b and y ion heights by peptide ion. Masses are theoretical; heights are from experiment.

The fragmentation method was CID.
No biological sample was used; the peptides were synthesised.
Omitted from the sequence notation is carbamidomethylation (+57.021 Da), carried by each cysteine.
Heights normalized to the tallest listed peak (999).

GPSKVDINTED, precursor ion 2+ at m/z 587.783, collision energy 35
{235.14, 120} b5^2
{242.11, 30} b3
{263.09, 140} y2
{349.20, 40} b7^2
{364.14, 180} y3
{370.21, 200} b4
{406.22, 40} b8^2
{456.74, 140} b9^2
{467.23, 70} y8^2
{469.28, 240} b5
{478.18, 500} y4
{510.75, 90} y9^2
{521.26, 999} b10^2
{559.27, 310} y10^2
{697.39, 719} b7
{706.29, 130} y6
{805.36, 80} y7
{811.43, 360} b8
{912.48, 480} b9
{933.45, 20} y8
{1020.48, 80} y9
{1041.52, 20} b10

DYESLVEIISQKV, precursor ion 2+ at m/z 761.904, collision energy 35
{246.18, 60} y2
{279.10, 30} b2
{344.22, 210} y6^2
{374.24, 30} y3
{408.14, 60} b3
{458.28, 40} y8^2
{461.27, 619} y4
{495.17, 30} b4
{574.36, 190} y5
{608.26, 150} b5
{622.86, 20} y11^2
{687.44, 100} y6
{703.36, 939} b12^2
{704.39, 30} y12^2
{707.32, 509} b6
{816.48, 230} y7
{836.37, 320} b7
{915.55, 220} y8
{949.45, 519} b8
{1028.64, 30} y9
{1062.54, 999} b9
{1115.67, 70} y10
{1149.57, 110} b10
{1244.71, 20} y11
{1277.63, 190} b11
{1405.72, 20} b12

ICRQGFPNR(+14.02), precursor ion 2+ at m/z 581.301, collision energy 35
{189.13, 240} y1
{274.12, 110} b2
{279.64, 20} b4^2
{302.66, 30} y5^2
{303.18, 40} y2
{308.16, 40} b5^2
{366.69, 20} y6^2
{381.69, 50} b6^2
{400.23, 500} y3
{430.22, 440} b3
{444.74, 260} y7^2
{487.24, 30} b8^2
{524.76, 210} y8^2
{547.30, 220} y4
{558.28, 280} b4
{604.32, 480} y5
{615.30, 100} b5
{732.38, 589} y6
{762.37, 999} b6
{859.42, 60} b7
{888.48, 20} y7
{973.47, 669} b8

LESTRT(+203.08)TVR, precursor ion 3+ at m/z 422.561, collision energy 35
{137.60, 240} y2^2
{243.13, 220} b2
{468.76, 30} y6^2
{512.28, 999} y7^2
{576.80, 170} y8^2